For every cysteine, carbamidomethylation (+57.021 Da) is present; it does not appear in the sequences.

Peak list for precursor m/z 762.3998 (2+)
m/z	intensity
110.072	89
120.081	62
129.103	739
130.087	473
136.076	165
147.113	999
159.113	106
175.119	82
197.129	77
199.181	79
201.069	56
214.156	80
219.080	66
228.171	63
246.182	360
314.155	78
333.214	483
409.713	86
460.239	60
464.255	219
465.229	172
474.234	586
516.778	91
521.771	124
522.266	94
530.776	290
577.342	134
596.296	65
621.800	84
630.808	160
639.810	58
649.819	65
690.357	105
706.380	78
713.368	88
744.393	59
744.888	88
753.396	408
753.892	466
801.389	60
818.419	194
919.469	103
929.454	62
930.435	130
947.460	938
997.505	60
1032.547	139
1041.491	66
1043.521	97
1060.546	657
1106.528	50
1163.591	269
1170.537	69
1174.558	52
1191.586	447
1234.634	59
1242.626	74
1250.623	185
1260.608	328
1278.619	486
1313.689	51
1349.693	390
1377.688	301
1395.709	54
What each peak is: y1-H2O at 129.103 | y1-NH3 at 130.087 | imm. Y at 136.076 | y1 at 147.113 | int(MS-H2O) at 201.069 | a2 at 214.156 | int(MS) at 219.080 | y2-H2O at 228.171 | y2 at 246.182 | y3 at 333.214 | b6++ at 409.713 | y4 at 464.255 | b7-H2O++ at 465.229 | b7++ at 474.234 | b8-H2O++ at 521.771 | b8-NH3++ at 522.266 | b8++ at 530.776 | y5 at 577.342 | b9++ at 596.296 | b10-H2O++ at 630.808 | b10++ at 639.810 | b5 at 690.357 | y6 at 706.380 | prec-H2O++ at 753.396 | prec-NH3++ at 753.892 | b6-NH3 at 801.389 | b6 at 818.419 | a7 at 919.469 | b7-H2O at 929.454 | b7-NH3 at 930.435 | b7 at 947.460 | y8 at 997.505 | a8 at 1032.547 | b8-NH3 at 1043.521 | b8 at 1060.546 | a9 at 1163.591 | b9-NH3 at 1174.558 | b9 at 1191.586 | a10 at 1250.623 | b10-H2O at 1260.608 | b10 at 1278.619 | a11 at 1349.693 | b11 at 1377.688
Ranking:
* QLREYQELMSVK: high, 99%
Mods: none; Theoretical neutral mass: 1522.7814 Da; Mass error: +2.4 ppm; Cleavages seen: 8 of 11; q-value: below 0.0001; Protein: Keratin, type II cytoskeletal 7 (KRT7, P08729); Residues: 371-382; Species: Homo sapiens; Precursor neutral mass: 1522.785 Da

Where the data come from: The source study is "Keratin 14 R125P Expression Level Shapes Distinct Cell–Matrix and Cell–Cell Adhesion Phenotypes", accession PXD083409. In terms of species, the sample is from Homo sapiens. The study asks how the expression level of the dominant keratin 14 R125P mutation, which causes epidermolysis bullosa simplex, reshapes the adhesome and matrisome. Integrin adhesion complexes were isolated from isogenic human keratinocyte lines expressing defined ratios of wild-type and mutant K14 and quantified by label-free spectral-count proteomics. Sample details: material: integrin adhesion complexes from keratinocytes; time: 72 h culture; extract: DTBP-crosslinked integrin adhesion complex isolation, in-gel trypsin digestion. enzyme=trypsin. Instrument = Q Exactive HF.